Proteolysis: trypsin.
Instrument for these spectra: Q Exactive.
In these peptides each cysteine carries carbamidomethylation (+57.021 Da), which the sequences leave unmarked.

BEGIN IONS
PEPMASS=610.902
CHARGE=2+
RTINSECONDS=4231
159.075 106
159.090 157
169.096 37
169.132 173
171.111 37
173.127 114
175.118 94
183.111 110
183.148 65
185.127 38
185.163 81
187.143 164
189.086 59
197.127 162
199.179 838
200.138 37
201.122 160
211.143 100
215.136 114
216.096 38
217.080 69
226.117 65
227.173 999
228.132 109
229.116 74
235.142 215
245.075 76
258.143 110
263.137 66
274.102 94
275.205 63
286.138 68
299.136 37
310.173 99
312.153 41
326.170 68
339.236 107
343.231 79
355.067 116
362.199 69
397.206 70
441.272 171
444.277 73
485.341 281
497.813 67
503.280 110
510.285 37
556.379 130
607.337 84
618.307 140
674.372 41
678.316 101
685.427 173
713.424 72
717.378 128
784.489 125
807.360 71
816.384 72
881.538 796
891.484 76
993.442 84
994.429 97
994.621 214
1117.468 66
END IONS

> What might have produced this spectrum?
IILPVEAPIKK
ID confidence: confident
Close rivals: none found

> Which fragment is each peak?
169.096 (AP internal), 169.132 (PV-CO internal), 183.148 (LP-CO internal), 197.127 (PV internal), 199.179 (a2), 201.122 (VE-CO internal), 211.143 (LP internal), 227.173 (b2), 229.116 (VE internal), 275.205 (y2), 326.170 (PVE internal), 339.236 (PIK internal), 397.206 (PVEA internal), 441.272 (y8^2+), 485.341 (y4), 497.813 (y9^2+), 556.379 (y5), 607.337 (PVEAPI internal), 784.489 (y7), 881.538 (y8), 994.621 (y9)

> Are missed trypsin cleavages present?
1 missed: after K10.

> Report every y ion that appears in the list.
y2, y4, y5, y7, y8 and y9.

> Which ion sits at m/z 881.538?
The signal at m/z 881.538 is annotated y8: the last 8 residues (PVEAPIKK), charge 1+.

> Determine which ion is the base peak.
You are looking at b2 at m/z 227.173, which corresponds to the first 2 residues (II), charge 1+.